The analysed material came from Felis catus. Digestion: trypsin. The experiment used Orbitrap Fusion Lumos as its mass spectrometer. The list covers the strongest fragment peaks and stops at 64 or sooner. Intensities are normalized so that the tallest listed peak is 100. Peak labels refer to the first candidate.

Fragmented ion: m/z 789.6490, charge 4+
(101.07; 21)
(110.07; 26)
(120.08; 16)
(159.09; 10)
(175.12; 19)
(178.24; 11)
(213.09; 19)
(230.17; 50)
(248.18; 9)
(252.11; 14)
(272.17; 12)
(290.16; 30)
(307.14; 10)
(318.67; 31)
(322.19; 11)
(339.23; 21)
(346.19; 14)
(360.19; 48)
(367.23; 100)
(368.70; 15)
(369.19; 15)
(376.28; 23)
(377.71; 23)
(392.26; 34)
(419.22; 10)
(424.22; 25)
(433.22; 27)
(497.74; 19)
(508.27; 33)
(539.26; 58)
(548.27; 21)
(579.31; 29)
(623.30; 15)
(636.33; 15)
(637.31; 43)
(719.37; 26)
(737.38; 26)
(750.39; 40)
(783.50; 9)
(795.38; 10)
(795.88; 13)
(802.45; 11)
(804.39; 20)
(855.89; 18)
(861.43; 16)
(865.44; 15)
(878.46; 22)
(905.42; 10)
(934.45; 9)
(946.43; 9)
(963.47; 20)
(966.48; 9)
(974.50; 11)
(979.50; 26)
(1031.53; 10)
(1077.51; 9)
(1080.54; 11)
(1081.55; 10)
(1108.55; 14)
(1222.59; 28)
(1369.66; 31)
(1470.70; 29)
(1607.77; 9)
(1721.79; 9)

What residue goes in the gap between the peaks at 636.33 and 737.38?
Taking the difference yields 101.05, in agreement with threonine (T), residue mass 101.05.

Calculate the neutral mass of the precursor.
Taking the proton mass 1.00728 off the m/z and then multiplying by 4 gives 3154.567 Da.

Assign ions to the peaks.
101.07	imm(Q)
110.07	imm(H)
120.08	imm(F)
159.09	imm(W)
175.12	y_1
213.09	int. PN(+0.98)
230.17	whole tag
252.11	int. NH
290.16	b_3++
318.67	b_4++
322.19	y_2
339.23	a_1
360.19	b_5-H2O++
367.23	b_1
369.19	b_5++
424.22	b_6-H2O++
433.22	b_6++
497.74	b_7++
508.27	y_3
539.26	b_8-H2O++
548.27	b_8++
579.31	b_3
636.33	b_4
637.31	y_4
719.37	b_5-H2O
737.38	b_5
750.39	y_5
795.38	y_12-H2O++
795.88	y_12-H2O++ iso1
804.39	y_12++
861.43	y_6-NH3
865.44	b_6
878.46	y_6
974.50	y_15++
979.50	y_7
1077.51	b_8-H2O
1080.54	b_17-NH3++
1081.55	y_17++
1108.55	y_8
1222.59	y_9
1369.66	y_10
1470.70	y_11
1607.77	y_12
1721.79	y_13

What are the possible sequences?
* (+229.16)-HPN(+0.98)GTQETILLNHTFNETQIEWFR (confident, 98%)

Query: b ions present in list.
b1, b3, b4, b5, b6, b7 and b8.

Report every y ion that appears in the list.
y1, y2, y3, y4, y5, y6, y7, y8, y9, y10, y11, y12, y13, y15 and y17.

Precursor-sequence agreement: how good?
That is an error of -0.2 ppm, since the calculated m/z is 789.6492.